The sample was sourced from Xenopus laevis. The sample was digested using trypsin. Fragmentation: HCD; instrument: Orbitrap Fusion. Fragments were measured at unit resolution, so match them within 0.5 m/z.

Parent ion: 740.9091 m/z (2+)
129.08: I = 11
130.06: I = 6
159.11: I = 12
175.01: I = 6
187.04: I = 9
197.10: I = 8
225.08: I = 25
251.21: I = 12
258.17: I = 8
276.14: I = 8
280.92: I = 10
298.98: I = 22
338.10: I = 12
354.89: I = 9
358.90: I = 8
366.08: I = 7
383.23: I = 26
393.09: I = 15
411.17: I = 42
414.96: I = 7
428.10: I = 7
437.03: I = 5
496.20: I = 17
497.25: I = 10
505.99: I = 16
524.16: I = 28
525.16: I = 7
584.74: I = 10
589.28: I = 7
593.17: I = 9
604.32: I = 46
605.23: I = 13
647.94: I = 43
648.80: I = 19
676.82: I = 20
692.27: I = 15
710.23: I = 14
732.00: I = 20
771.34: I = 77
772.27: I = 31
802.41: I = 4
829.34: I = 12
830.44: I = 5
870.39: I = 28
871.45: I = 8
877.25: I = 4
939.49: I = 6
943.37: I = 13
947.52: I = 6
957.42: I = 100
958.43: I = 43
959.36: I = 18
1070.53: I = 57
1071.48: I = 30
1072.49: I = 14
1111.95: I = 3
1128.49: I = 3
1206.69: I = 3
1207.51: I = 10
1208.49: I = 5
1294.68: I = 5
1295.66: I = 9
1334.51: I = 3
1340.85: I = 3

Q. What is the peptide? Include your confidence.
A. SVSHLSVPERIEK
Assignment confidence: 99%

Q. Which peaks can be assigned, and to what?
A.
mz,ion
129.08,y1-18
159.11,a2
187.04,b2
276.14,y2
393.09,b4-18
411.17,b4
496.20,a5
524.16,b5
525.16,b5 isotope
593.17,b6-18
604.32,y10^2
647.94,y11^2
692.27,b7-18
710.23,b7
732.00,p-18^2
771.34,y6
772.27,y6 isotope
870.39,y7
871.45,y7 isotope
939.49,y8-18
957.42,y8
958.43,y8 isotope
1070.53,y9
1071.48,y9 isotope
1207.51,y10
1208.49,y10 isotope
1294.68,y11
1334.51,b12

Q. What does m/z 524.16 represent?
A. The peak at m/z 524.16 is b5: the first 5 residues (SVSHL), charge 1+.

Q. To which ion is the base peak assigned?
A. m/z 957.42 = y8; the last 8 residues (SVPERIEK), charge 1+.